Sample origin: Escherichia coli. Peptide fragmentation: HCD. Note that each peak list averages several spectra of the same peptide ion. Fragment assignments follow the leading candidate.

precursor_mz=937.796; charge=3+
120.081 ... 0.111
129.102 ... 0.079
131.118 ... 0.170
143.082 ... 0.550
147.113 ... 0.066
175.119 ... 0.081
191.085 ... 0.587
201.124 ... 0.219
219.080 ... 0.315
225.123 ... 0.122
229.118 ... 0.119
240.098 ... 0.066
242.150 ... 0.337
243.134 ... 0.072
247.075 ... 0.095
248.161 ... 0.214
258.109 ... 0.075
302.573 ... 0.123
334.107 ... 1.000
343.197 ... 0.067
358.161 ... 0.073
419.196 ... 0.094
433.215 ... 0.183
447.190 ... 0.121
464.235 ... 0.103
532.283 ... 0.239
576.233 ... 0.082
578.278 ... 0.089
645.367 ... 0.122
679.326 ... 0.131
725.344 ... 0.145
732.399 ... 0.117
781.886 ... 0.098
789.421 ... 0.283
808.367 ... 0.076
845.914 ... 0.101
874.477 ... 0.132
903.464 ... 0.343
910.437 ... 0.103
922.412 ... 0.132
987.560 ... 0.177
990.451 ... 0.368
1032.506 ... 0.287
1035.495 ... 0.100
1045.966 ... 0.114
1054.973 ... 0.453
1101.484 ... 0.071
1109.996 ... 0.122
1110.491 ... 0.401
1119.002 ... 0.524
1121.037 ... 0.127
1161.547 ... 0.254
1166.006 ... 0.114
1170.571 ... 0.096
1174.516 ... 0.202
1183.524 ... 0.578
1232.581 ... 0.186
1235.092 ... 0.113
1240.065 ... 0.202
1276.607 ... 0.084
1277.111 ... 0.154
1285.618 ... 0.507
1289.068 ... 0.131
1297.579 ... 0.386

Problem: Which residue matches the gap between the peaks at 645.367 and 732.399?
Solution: Measured gap 87.032 versus residue mass 87.032: a match to serine (S).

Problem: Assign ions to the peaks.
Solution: 175.12 (y1 +R), 433.22 (y4 +NSG), 532.28 (y5 +V), 645.37 (y6 +I), 732.40 (y7 +S), 789.42 (y8 +G), 903.46 (y9 +N), 1032.51 (y10 +E), 1161.55 (y11 +E), 1232.58 (y12 +A), 1121.04 (y20++), 1170.57 (y21++ +V), 1235.09 (y22++ +E), 1285.62 (y23++ +T), 242.15 (b2 +IQ), 343.20 (b3 +T), 874.48 (b7), 987.56 (b8 +L), 1276.61 (y23-H2O++), 1277.11 (y23-NH3++), 225.12 (b2-NH3), 781.89 (b13-NH3++), 120.08 (imm(F))

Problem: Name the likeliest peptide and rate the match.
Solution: {"IQTEVFRLPSTC(+57.02)FAEENGSIVNSGR": "99%"}

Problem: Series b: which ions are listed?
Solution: b2, b3, b7 and b8.